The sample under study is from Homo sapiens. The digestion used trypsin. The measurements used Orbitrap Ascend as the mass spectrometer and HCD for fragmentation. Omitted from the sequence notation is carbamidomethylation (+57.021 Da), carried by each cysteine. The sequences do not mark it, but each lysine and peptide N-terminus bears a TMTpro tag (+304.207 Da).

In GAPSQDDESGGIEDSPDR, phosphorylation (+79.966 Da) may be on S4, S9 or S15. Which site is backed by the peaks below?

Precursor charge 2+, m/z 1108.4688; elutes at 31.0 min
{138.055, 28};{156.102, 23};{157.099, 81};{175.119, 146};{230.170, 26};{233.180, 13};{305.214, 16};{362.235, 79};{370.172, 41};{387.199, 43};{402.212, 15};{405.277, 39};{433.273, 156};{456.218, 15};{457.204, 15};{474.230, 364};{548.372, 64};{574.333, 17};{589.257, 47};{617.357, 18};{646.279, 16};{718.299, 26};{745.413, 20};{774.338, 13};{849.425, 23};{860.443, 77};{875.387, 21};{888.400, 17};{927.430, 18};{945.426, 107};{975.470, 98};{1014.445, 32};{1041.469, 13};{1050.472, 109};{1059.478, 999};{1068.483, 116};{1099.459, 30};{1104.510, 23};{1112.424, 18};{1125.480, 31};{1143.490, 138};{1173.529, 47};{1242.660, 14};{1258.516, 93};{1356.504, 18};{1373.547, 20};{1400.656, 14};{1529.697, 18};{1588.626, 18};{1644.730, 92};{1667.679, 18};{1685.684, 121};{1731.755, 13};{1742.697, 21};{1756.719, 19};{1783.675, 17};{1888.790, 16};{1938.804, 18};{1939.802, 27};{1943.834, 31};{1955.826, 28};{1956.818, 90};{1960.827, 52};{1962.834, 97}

GAPSQDDES[Phospho]GGIEDSPDR, modified at S9. b_6 at 860.443, b_7 at 975.470 and b_8 at 1104.510 can be explained by S9 but not by S4. Agreement with y_4 at 474.230, y_5 at 589.257 and y_9 at 945.426 is found for S9 but not for S15.

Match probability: 99%
Interpreted peaks:
1059.478,prec-H3PO4++
474.230,y_4
433.273,b_2
175.119,y_1
1143.490,y_11-H3PO4
1685.684,y_16-H3PO4
945.426,y_9
975.470,b_7
1258.516,y_12-H3PO4
1644.730,b_14-H3PO4
362.235,b_1
860.443,b_6
1173.529,b_9-H3PO4
589.257,y_5
387.199,y_3
370.172,y_3-NH3
405.277,a_2
1014.445,y_10-H3PO4
1943.834,b_17-H3PO4
1099.459,prec-H2O++
718.299,y_6
1104.510,b_8
1742.697,b_14
1373.547,y_13-H3PO4
745.413,b_5
1756.719,y_17-H3PO4
617.357,b_4
1529.697,b_13-H3PO4
1588.626,y_15-H3PO4
1112.424,y_10
1356.504,y_12
888.400,y_8
1783.675,y_16
305.214,whole tag
457.204,y_4-NH3
456.218,y_4-H2O
1400.656,b_12-H3PO4
1731.755,b_15-H3PO4